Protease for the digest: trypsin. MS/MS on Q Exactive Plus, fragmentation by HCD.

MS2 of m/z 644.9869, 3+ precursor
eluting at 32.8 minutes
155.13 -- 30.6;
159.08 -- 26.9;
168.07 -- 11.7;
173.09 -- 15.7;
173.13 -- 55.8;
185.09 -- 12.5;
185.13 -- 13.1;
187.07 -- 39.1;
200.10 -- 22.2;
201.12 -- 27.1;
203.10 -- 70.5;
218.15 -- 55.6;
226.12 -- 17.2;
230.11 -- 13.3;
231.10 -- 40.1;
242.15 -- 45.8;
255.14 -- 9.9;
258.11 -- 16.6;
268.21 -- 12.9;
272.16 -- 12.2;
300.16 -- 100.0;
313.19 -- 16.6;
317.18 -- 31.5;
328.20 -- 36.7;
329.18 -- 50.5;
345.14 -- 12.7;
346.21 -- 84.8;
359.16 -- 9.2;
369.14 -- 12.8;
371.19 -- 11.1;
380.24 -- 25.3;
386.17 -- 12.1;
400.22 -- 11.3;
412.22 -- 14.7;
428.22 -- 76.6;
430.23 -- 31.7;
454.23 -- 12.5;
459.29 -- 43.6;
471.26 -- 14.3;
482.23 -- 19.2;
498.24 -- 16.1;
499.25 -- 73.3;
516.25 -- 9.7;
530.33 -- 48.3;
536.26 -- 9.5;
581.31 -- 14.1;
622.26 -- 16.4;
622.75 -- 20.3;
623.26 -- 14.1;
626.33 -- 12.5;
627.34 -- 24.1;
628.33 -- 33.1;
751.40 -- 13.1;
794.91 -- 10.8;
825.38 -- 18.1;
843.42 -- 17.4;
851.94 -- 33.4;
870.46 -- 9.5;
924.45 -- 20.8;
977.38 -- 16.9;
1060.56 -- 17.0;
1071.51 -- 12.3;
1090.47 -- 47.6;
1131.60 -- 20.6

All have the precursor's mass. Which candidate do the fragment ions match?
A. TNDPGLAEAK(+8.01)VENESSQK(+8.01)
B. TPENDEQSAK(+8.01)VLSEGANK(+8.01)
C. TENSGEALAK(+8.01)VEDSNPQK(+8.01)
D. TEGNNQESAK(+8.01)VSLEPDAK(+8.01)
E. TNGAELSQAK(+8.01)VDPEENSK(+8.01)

C, which is TENSGEALAK(+8.01)VEDSNPQK(+8.01). The counts of b and y ions that match are 1 for A, 1 for B, 12 for C, 3 for D and 1 for E.

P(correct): 0.99
Explained peaks: y1 155.13 | a2 203.10 | b2 231.10 | GEA internal 258.11 | b3 345.14 | GEAL internal 371.19 | y3 380.24 | y5 581.31 | y14 2+ 751.40 | y15 2+ 794.91 | y7 825.38 | y16-NH3 2+ 843.42 | y16 2+ 851.94 | y8 924.45 | y9 1060.56 | y10 1131.60